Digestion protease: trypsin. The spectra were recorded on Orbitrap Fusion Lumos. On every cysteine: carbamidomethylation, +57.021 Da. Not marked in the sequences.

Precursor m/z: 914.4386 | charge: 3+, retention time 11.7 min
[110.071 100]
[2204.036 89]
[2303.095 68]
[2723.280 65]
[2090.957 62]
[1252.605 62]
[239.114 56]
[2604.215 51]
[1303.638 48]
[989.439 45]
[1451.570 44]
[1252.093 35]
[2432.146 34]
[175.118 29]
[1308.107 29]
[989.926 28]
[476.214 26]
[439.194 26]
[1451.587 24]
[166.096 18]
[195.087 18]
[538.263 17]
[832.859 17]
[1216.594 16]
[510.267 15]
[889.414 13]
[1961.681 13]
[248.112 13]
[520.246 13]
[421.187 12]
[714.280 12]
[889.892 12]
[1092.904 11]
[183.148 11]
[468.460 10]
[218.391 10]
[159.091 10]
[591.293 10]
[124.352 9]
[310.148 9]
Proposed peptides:
1. HTAEVLLAEIGRPPGPEMEYCTDR, probability 99%
Calculated monoisotopic mass: 2740.2949 Da
Mass error: -0.3 ppm
Bonds covered: 12 of 23
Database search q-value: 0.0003
Neutral mass: 2740.294 Da
Residues the ladder does not order: A8-E9, G11-R12, P13-E19, Y20-D23
Peak identities:
| m/z | ion |
|---|---|
| 175.12 | y_1 |
| 714.28 | y_5 |
| 1451.59 | y_12 |
| 832.86 | y_14^2+ |
| 889.41 | y_15^2+ |
| 989.44 | y_17^2+ |
| 2090.96 | y_18 |
| 2204.04 | y_19 |
| 2303.10 | y_20 |
| 2432.15 | y_21 |
| 1216.59 | y_21^2+ |
| 1252.09 | y_22^2+ |
| 2604.22 | y_23 |
| 239.11 | b_2 |
| 310.15 | b_3 |
| 439.19 | b_4 |
| 538.26 | b_5 |
| 421.19 | b_4-18 |
| 520.25 | b_5-18 |
| 510.27 | a_5 |
| 110.07 | immonium H |
| 1252.61 | y_22^2+ iso1 |